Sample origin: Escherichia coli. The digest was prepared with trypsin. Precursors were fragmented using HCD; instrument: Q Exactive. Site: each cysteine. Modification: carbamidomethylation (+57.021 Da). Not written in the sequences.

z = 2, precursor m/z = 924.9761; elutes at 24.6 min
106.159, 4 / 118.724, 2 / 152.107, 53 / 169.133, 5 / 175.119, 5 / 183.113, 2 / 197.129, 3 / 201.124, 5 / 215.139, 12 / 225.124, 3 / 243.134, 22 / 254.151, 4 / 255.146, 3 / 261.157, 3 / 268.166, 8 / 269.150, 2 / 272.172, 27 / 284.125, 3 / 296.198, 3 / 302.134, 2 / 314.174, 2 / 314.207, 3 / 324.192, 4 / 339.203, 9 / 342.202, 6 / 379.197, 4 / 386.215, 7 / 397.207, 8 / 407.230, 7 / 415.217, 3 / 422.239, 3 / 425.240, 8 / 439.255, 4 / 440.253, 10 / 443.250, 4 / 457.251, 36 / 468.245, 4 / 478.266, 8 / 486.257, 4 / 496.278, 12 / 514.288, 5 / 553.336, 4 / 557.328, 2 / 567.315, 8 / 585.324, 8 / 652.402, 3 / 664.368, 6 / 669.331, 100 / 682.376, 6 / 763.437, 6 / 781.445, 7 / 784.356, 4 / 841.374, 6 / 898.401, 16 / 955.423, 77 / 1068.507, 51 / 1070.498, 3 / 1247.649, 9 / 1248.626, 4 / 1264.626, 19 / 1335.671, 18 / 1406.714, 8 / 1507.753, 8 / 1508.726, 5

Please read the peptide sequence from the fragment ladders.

With m/z 924.9761 and charge 2+, the precursor has a neutral mass of 1847.938 Da.

y ions in order from the C-terminus, measured from water plus a proton (19.018):
y1 175.119: +156.101 = R
y2 272.172: +97.053 = P
y3 386.215: +114.043 = N
y4 457.251: +71.036 = A
y6 669.331: +212.080 = maybe D + P; order not shown
y7 784.356: +115.025 = D
y8 841.374: +57.018 = G
y9 898.401: +57.027 = G
y10 955.423: +57.022 = G
y11 1068.507: +113.084 = L/I
y? 1264.626: +196.119 = maybe P + V; order not shown
y? 1335.671: +71.045 = A
y? 1406.714: +71.043 = A
y? 1507.753: +101.039 = T
Subtracting the last y ion from MH+: 341.19 = a gap, not read here

The b ions, taken from the N-terminus, build up from a proton (1.007):
b2 243.134: +242.127 = maybe E + L/I, or K + N; order not shown
b3 342.202: +99.068 = V
b4 443.250: +101.048 = T
b5 514.288: +71.038 = A
b6 585.324: +71.036 = A
b? 781.445: +196.121 = maybe P + V; order not shown

What the steps support is [gap 242.127]VTAA[gap 196.121]LGGGD[gap 212.080]ANPR; they leave the rest open. L is written for L/I.

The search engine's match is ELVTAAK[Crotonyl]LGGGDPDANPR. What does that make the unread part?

242.127 Da is EL, whose residues add up to 242.127.
196.121 Da is K[Crotonyl], whose residues add up to 196.121.
212.080 Da is PD, whose residues add up to 212.080.
Peptide mass: 1847.938 Da (calculated).

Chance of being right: 99%
Assignments: y1 175.119, VT-18 internal 183.113, VT internal 201.124, a2 215.139, b2-18 225.124, b2 243.134, y2-17 255.146, AK[Crotonyl] internal 268.166, y2 272.172, PDA internal 284.125, a3 314.207, b3-18 324.192, AAK[Crotonyl] internal 339.203, b3 342.202, y3 386.215, b4-18 425.240, TAAK[Crotonyl] internal 440.253, b4 443.250, y4 457.251, b5-18 496.278, b5 514.288, a6 557.328, b6-18 567.315, b6 585.324, y6 669.331, b7-18 763.437, b7 781.445, y7 784.356, y8 841.374, y9 898.401, y10 955.423, y11 1068.507, y12 1264.626, y13 1335.671, y14 1406.714, y15 1507.753